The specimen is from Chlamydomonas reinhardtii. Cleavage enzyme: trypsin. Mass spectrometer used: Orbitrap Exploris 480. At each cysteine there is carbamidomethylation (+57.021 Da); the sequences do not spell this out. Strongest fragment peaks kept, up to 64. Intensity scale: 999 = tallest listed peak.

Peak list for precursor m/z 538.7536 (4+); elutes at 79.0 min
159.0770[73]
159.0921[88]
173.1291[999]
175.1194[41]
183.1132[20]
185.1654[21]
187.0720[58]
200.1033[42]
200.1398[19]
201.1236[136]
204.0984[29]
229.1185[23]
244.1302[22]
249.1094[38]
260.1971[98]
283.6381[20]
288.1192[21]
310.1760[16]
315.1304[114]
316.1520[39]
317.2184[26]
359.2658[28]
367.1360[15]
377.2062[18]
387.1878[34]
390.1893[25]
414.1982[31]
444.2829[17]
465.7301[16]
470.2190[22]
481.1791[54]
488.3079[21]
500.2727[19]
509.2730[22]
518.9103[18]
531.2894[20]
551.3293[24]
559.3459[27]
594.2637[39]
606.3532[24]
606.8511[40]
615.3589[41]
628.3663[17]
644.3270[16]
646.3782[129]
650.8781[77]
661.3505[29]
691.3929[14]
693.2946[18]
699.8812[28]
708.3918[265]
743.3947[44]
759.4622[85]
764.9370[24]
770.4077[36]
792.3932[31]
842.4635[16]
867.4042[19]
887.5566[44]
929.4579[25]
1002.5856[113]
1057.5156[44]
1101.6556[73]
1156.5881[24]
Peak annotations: 260.1971 = y(2), 317.2184 = y(3), 661.3505 = y(7), 792.3932 = y(8), 929.4579 = y(9), 367.1360 = b(3), 481.1791 = b(4), 594.2637 = b(5), 644.3270 = y(7)-NH3
Call: DNHNLFGVYYHMGTADGLK
Reliability: 90%
Molecular formula: C96H138N26O29S | Calculated monoisotopic mass: 2150.9844 Da | Precursor error: +0.4 ppm | Share of listed intensity explained: 9% | Organism: Chlamydomonas reinhardtii | Observed mass: 2150.985 Da | Order taken from the database: D1-H3, F6-Y10, G13-D16, L18-K19
Likely interfering peptide: SLDAQVDKISAEVLK/3 at m/z 539.30, with 201.1236 = b(2), 316.1520 = b(3), 359.2658 = y(3), 387.1878 = b(4), 488.3079 = y(4), 559.3459 = y(5), 646.3782 = y(6), 759.4622 = y(7), 887.5566 = y(8), 1002.5856 = y(9), 1101.6556 = y(10)